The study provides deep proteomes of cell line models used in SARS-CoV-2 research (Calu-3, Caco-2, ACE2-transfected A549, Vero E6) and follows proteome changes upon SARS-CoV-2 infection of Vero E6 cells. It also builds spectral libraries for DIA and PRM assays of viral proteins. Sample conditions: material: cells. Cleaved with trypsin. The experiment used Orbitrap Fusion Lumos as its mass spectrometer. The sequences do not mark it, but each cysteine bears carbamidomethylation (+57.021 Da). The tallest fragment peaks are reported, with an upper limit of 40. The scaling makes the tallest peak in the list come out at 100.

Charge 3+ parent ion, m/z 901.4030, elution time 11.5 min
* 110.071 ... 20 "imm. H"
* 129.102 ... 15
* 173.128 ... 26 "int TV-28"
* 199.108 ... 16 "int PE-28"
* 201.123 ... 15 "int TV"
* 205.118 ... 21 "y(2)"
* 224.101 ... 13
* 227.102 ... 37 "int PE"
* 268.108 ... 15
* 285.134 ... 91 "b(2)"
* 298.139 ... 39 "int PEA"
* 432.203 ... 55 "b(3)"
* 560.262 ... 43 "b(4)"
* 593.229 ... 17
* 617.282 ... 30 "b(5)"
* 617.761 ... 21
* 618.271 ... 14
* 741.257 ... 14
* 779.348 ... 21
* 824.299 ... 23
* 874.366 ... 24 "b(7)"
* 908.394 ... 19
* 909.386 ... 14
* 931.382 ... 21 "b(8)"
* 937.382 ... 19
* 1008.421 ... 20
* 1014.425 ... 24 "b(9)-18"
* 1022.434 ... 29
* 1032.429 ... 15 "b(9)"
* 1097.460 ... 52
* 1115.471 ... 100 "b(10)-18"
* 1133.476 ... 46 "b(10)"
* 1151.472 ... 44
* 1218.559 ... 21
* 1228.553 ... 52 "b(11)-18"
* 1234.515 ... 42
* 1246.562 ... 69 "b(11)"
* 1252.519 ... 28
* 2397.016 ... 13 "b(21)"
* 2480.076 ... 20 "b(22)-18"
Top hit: FHFQGPCGTTLPEALACHENETVS
Conf.: 90%
PTMs: only the fixed ones | Precursor mass error: -1.1 ppm | Backbone bonds with an ion: 11 of 23 | Observed mass: 2701.187 Da | Residues the ladder does not order: F1-H2, P6-C7, P12-E21, V23-S24